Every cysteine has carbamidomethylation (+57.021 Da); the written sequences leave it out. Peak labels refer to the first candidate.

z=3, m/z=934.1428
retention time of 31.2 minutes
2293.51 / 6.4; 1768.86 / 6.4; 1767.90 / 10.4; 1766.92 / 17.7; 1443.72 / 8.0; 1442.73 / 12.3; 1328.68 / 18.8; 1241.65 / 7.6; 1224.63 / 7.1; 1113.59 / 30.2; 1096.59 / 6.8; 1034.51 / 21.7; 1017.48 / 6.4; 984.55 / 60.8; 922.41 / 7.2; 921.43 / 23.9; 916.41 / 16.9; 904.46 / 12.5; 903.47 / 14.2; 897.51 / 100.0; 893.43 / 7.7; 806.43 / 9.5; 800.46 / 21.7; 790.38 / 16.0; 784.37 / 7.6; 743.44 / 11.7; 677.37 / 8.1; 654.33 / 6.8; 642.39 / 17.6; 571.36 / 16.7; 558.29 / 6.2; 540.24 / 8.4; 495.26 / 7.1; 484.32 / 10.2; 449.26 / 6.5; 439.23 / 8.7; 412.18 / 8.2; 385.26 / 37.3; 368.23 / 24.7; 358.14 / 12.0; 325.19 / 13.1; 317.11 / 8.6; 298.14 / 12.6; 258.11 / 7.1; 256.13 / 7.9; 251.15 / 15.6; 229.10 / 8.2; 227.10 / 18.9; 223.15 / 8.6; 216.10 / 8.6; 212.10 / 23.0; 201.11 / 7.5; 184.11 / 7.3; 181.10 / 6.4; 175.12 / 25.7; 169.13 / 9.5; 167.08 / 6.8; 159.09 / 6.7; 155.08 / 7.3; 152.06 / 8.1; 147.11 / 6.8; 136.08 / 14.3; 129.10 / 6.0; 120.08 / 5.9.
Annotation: y9 897.51, y10 984.55, y3 385.26, y11 1113.59, y1 175.12, y3-NH3 368.23, b8 921.43, internal PN 212.10, y8 800.46, b9 1034.51, internal PE 227.10, y13 1328.68, y17 1766.92, y6 642.39, y5 571.36, internal LH 251.15, internal LPN 325.19, internal PEA 298.14, y14 1442.73, b3 358.14, y7 743.44, y4 484.32, internal PNLN 439.23, internal LH-CO 223.15, internal SQ 216.10, internal PEANQ 540.24, internal PEAN 412.18, b2 229.10, internal PGT 256.13, a8 893.43, b7 784.37, y12 1241.65, a2 201.11, internal PG 155.08, internal PN-CO 184.11, y12-NH3 1224.63, internal QE 258.11, y9(2+) 449.26, b9-NH3 1017.48
Leading candidate: MPEANQLHLPNLNSQESPGTASVPLR
Confidence: 99%
Close rivals: -
Modifications: none; Elemental formula: C119H194N36O40S; Mass error: +3.3 ppm; Cleavages seen: 18 of 25; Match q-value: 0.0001; Taxon: Homo sapiens; Neutral mass: 2799.407 Da; Order not fixed by the main ion series: M1-P2, A4-L7, P10-L12, P24-L25

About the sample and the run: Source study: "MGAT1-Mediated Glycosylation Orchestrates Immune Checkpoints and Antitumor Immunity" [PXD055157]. The material is from Homo sapiens. Experimental condition: strain: MDA-MB-468; material: cell lysate; extract: anti-Flag immunopurification, on-bead digest. Proteins were digested with trypsin. Recorded with HCD fragmentation (instrument: Q Exactive Plus).